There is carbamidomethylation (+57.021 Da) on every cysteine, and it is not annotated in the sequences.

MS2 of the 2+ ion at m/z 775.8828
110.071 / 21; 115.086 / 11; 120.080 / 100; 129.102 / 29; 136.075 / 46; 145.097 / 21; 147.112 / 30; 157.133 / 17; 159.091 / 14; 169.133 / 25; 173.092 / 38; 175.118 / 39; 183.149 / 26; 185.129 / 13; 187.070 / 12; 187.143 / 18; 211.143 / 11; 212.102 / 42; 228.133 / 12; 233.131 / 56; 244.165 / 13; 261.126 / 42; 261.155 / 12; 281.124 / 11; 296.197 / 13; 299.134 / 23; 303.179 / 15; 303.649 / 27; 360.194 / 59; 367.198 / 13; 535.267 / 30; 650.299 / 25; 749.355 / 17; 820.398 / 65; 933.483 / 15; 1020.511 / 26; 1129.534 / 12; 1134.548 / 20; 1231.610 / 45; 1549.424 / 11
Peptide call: TAFPNSIAVDLCSR
Confidence: 99%
Next best: none found
Error: -3.1 ppm | Intensity explained: 51% | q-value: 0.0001 | Source protein: HEAT repeat-containing protein 3 (HEATR3, Q7Z4Q2) | Position in protein: 435-448
Interpreted peaks:
110.071 / 21 [n/a]; 115.086 / 11 [n/a]; 120.080 / 100 [imm. F]; 129.102 / 29 [n/a]; 136.075 / 46 [n/a]; 145.097 / 21 [a2]; 147.112 / 30 [n/a]; 157.133 / 17 [int. IA-CO]; 159.091 / 14 [n/a]; 169.133 / 25 [n/a]; 173.092 / 38 [b2]; 175.118 / 39 [y1]; 183.149 / 26 [n/a]; 185.129 / 13 [int. IA]; 187.070 / 12 [n/a]; 187.143 / 18 [n/a]; 211.143 / 11 [n/a]; 212.102 / 42 [int. PN]; 228.133 / 12 [n/a]; 233.131 / 56 [n/a]; 244.165 / 13 [n/a]; 261.126 / 42 [n/a]; 261.155 / 12 [n/a]; 281.124 / 11 [int. PNS-H2O]; 296.197 / 13 [n/a]; 299.134 / 23 [int. PNS]; 303.179 / 15 [n/a]; 303.649 / 27 [n/a]; 360.194 / 59 [n/a]; 367.198 / 13 [n/a]; 535.267 / 30 [y4]; 650.299 / 25 [y5]; 749.355 / 17 [y6]; 820.398 / 65 [y7]; 933.483 / 15 [y8]; 1020.511 / 26 [y9]; 1129.534 / 12 [n/a]; 1134.548 / 20 [y10]; 1231.610 / 45 [y11]; 1549.424 / 11 [n/a]

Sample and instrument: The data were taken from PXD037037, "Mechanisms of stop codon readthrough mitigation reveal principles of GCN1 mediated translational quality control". Organisms in this study: Caenorhabditis elegans and Homo sapiens. Proteolytic enzyme: trypsin. Peptides were fragmented with HCD and the spectra were recorded on Q Exactive HF.